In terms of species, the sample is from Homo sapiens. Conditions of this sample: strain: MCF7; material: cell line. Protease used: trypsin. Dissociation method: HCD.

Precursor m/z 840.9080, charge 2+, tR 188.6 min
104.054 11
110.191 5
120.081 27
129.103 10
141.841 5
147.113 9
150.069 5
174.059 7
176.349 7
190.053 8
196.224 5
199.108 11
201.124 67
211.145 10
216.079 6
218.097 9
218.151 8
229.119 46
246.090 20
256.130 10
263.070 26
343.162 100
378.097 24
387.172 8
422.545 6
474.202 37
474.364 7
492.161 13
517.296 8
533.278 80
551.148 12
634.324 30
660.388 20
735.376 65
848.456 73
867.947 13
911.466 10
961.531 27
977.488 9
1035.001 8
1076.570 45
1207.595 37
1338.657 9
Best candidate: DINMMDILTTPSMAK
How sure: 99%
Not ruled out: none
Modified residues: none; Elemental formula: C70H121N17O24S3; Backbone bonds with an ion: 11 of 14; Protein's organism: Homo sapiens; Observed mass: 1679.801 Da; Stretches of unproven order: D1-I2, P11-M13
Peak labels:
m/z 343.162: b_3+
m/z 533.278: y_5+
m/z 848.456: y_8+
m/z 201.124: a_2+
m/z 735.376: y_7+
m/z 229.119: b_2+
m/z 1076.570: y_10+
m/z 474.202: b_4+
m/z 1207.595: y_11+
m/z 634.324: y_6+
m/z 961.531: y_9+
m/z 246.090: internal NM
m/z 492.161: internal NMMD
m/z 199.108: internal TP
m/z 104.054: M immonium
m/z 129.103: y_1-H2O+
m/z 218.097: internal NM-CO
m/z 1338.657: y_12+
m/z 147.113: y_1+
m/z 218.151: y_2+
m/z 387.172: internal PSMA